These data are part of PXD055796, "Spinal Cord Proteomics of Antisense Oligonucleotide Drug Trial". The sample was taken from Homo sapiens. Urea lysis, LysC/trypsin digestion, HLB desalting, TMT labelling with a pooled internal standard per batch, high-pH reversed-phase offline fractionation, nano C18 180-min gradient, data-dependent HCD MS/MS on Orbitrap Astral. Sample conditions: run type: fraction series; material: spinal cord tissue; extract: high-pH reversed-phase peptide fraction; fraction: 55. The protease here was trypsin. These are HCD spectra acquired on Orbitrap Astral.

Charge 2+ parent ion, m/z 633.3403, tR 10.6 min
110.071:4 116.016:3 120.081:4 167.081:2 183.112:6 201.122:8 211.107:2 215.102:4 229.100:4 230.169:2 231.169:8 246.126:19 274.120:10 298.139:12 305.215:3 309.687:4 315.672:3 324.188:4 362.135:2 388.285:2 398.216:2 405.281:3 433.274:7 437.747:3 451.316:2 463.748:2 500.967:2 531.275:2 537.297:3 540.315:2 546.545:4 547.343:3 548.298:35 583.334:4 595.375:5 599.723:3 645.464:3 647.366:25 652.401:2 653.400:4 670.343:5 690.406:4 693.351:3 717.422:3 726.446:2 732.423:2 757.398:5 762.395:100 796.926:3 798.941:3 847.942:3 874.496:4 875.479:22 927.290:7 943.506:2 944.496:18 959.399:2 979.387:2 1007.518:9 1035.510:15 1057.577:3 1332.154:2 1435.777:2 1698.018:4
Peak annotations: {"y2": 231.169, "b1": 433.274, "b2": 548.298, "b3": 647.366, "b4": 762.395, "b5": 875.479, "b6": 1035.510, "b2-NH3": 531.275, "a1": 405.281, "a6": 1007.518, "internal DV": 215.102, "internal LC[+57.0215]-CO": 246.126, "internal LC[+57.0215]": 274.120, "cleaved tag": 305.215}
Best candidate: [+304.2071]-QDVDLC[+57.0215]LV
Confidence: confident
Theoretical neutral mass: 1264.6658 Da
Precursor mass error: +0.2 ppm
Bonds covered: 6 of 7
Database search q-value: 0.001
From protein: Microtubule-associated protein 1B (MAP1B, P46821)
Precursor neutral mass: 1264.666 Da
Termini: one end was not made by the enzyme